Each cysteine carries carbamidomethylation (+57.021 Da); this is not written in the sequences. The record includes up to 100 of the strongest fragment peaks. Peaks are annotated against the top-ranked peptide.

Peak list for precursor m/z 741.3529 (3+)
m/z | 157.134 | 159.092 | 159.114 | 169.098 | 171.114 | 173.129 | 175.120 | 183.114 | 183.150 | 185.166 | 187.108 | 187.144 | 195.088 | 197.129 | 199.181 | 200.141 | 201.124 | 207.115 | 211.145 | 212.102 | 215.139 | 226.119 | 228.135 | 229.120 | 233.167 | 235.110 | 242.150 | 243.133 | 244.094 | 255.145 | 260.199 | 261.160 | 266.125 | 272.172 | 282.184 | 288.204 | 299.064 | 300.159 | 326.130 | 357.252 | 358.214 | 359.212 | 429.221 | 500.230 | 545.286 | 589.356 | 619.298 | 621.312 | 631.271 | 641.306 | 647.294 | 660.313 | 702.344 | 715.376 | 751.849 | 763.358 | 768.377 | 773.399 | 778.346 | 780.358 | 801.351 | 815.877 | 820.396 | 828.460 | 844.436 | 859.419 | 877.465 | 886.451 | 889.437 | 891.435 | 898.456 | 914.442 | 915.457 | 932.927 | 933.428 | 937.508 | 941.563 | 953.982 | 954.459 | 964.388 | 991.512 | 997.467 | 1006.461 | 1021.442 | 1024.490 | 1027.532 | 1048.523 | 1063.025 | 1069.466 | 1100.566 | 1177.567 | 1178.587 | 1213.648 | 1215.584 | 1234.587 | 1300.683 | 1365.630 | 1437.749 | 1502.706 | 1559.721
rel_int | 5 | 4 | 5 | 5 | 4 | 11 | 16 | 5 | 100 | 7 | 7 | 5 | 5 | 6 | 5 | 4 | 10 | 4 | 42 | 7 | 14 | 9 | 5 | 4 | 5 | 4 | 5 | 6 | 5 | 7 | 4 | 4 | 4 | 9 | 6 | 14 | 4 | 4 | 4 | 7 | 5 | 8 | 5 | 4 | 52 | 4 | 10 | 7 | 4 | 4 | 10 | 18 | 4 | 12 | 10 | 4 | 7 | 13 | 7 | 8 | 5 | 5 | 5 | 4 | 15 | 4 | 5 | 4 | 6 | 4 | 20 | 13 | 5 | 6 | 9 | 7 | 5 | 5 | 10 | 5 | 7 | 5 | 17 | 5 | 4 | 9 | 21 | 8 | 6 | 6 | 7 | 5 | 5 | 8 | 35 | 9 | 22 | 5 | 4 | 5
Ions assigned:
175.12: y1 +R
272.17: y2 +P
545.29: y4 +WS
660.31: y5 +D
773.40: y6 +L
844.44: y7 +A
991.51: y8 +F
1048.52: y9 +G
1177.57: y10 +E
1234.59: y11 +G
1365.63: y12 +M
1502.71: y13 +H
751.85: y13²⁺
1559.72: y14 +G
780.36: y14²⁺
815.88: y15²⁺ +A
932.93: y17²⁺ +SF
1006.46: y18²⁺ +F
211.15: b2 +PI
358.21: b3 +F
429.22: b8²⁺
255.15: y2-NH3
997.47: y18-H2O²⁺
183.15: a2
195.09: internal GH
201.12: internal LD-CO
207.12: internal FS-CO
229.12: internal LD
233.17: internal IF-CO
235.11: internal FS
244.09: internal GEG
261.16: internal IF
266.13: internal AGH
300.16: internal ALD
326.13: internal GHM
159.09: Imm-W
933.43: y17²⁺ 13C
Top candidate: PIFSFAGHMGEGFALDWSPR
Estimated confidence: 99%
Elemental formula: C104H144N26O27S
Monoisotopic mass: 2221.0415 Da
Taxon: Homo sapiens
Neutral mass: 2221.037 Da
Residues whose order the peaks leave open: P1-I2, S4-F5, W17-S18

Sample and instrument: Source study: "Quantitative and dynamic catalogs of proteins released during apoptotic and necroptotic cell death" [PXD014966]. Material from Homo sapiens was analysed. Sample details: treatment: vehicle (DMSO); time: 7 h; method: label-free. enzyme=trypsin. Acquired with HCD fragmentation.